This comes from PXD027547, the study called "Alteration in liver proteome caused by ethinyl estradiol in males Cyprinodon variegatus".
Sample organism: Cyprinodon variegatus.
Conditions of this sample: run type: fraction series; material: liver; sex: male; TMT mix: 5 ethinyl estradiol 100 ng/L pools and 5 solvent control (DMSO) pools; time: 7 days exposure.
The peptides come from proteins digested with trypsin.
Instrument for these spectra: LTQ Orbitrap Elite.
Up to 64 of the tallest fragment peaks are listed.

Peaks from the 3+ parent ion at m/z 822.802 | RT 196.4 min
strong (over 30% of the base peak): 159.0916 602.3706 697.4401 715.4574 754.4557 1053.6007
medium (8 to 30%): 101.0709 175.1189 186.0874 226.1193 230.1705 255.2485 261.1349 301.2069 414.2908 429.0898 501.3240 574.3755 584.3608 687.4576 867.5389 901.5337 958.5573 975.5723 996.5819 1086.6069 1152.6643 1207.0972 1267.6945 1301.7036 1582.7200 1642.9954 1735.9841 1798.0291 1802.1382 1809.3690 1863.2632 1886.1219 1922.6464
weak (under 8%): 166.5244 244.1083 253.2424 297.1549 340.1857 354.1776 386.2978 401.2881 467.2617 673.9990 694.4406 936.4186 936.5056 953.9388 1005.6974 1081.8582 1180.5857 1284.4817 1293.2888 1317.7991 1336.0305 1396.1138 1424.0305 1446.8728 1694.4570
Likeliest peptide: [TMT6plex]-AISTLWGQIDVGEIGPQALIR, 99%
Mods: a TMT 6/10/11-plex tag on the N-terminus
Calculated mass: 2465.3845 Da
Share of listed intensity explained: 73%
Cleavages seen: 17 of 20
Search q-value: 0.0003
Protein: Hemoglobin subunit epsilon 1 (A0A3Q2GKV3)
Residues: 11-31
Observed mass: 2465.384 Da
Order taken from the database: P16-A18
Fragment ions:
715.4574 → b5
159.0916 → imm. W
602.3706 → b4
754.4557 → y7
1053.6007 → y10
697.4401 → y6
958.5573 → b7
1267.6945 → y12
501.3240 → b3
301.2069 → b1
414.2908 → b2
175.1189 → y1
867.5389 → y8
901.5337 → b6
584.3608 → b4-18
687.4576 → a5
1152.6643 → y11
226.1193 → internal-PQ
574.3755 → a4
230.1705 → cleaved tag
186.0874 → internal-GQ
1086.6069 → b8
996.5819 → y9
101.0709 → imm. Q
401.2881 → y3
297.1549 → internal-PQA
354.1776 → internal-GPQA
244.1083 → internal-WG
386.2978 → a2